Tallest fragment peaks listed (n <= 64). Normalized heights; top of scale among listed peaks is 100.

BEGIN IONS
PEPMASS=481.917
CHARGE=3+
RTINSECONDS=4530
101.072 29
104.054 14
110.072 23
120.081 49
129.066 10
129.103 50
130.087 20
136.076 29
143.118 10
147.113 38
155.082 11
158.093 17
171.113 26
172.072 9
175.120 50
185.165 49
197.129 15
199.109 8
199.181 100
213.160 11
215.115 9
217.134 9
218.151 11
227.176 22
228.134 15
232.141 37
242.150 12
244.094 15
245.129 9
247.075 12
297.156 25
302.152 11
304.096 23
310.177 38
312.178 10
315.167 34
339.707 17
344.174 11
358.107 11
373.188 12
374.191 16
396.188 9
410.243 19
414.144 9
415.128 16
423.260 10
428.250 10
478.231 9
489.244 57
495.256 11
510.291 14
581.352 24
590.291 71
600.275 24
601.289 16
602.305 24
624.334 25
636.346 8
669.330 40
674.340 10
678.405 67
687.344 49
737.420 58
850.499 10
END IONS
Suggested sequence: VLQDMGLPTGAEGR - 0.90
PTMs: none
Monoisotopic mass: 1442.7188 Da
Share of listed intensity explained: 31%
Bond coverage: 6 of 13
Observed mass: 1442.729 Da
Fragment ions: 101.07 Imm-Q | 104.05 Imm-M | 158.09 y1-NH3 | 175.12 y1 | 185.17 a2 | 213.16 b2 | 215.12 y2-NH3 | 232.14 y2 | 302.15 MGL internal | 304.10 DMG internal | 344.17 y7++ | 489.24 y5 | 590.29 y6 | 669.33 y7-H2O | 687.34 y7

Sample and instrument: The sample was sourced from Homo sapiens. The study sought proteins that specifically recognise 8-oxo-guanosine ribonucleotides embedded in DNA, using biotinylated double-stranded oligonucleotide baits in pull-down assays followed by LC-MS/MS. Baits carried an unmodified ribo-G, an 8-oxo-riboG, or a ribose abasic-site analogue (rF) opposite dC, each under two IP conditions (300 and 400). The peptides result from digestion with trypsin. Instrument: Q Exactive; fragmentation: HCD.